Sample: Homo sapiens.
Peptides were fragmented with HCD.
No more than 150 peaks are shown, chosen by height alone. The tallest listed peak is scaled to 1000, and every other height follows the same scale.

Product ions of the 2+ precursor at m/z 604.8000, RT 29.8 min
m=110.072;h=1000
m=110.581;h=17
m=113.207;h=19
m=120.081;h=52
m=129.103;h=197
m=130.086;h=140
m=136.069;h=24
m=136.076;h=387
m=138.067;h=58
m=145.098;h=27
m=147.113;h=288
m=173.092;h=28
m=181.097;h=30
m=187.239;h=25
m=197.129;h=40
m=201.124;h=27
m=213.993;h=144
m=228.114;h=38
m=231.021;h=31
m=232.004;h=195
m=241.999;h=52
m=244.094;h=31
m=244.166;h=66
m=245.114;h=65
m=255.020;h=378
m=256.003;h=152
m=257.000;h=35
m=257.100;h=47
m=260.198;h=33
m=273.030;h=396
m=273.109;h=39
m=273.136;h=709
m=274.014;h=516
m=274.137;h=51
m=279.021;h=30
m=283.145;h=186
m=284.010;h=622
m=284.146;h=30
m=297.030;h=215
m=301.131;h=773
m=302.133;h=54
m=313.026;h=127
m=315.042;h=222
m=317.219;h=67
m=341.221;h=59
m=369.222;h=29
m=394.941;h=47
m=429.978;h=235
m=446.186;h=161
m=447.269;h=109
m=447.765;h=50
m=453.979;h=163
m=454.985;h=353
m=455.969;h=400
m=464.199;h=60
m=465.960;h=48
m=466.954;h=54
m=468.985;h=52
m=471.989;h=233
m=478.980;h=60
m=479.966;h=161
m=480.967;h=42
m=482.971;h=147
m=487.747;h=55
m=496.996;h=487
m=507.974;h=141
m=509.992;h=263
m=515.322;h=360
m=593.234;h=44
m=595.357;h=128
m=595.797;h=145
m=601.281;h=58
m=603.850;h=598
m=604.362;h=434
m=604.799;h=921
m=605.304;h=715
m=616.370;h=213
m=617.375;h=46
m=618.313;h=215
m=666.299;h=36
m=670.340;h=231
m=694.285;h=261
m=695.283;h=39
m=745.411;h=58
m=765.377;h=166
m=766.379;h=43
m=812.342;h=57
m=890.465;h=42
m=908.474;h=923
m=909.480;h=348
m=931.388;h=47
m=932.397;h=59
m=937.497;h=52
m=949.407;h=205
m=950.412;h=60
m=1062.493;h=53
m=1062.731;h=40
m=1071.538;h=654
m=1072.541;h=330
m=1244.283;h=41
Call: HYYETPTGIK [highly likely, 90%]
Calculated mass: 1207.5873 Da; Precursor mass error: -1.6 ppm; Intensity explained: 50%; Order taken from the database: P6-T7
Peak identities: 147.113: y(1), 260.198: y(2), 317.219: y(3), 515.322: y(5), 616.370: y(6), 745.411: y(7), 908.474: y(8), 1071.538: y(9), 301.131: b(2), 464.199: b(3), 593.234: b(4), 694.285: b(5), 949.407: b(8), 1062.493: b(9), 129.103: y(1)-H2O, 130.086: y(1)-NH3, 890.465: y(8)-H2O, 446.186: b(3)-H2O, 273.136: a(2), 595.797: precursor-H2O^2, 604.799: precursor^2, 110.072: Imm-H, 136.076: Imm-Y, 274.137: a(2) M+1, 302.133: b(2) M+1, 605.304: precursor^2 M+1, 617.375: y(6) M+1, 695.283: b(5) M+1, 909.480: y(8) M+1, 950.412: b(8) M+1, 1072.541: y(9) M+1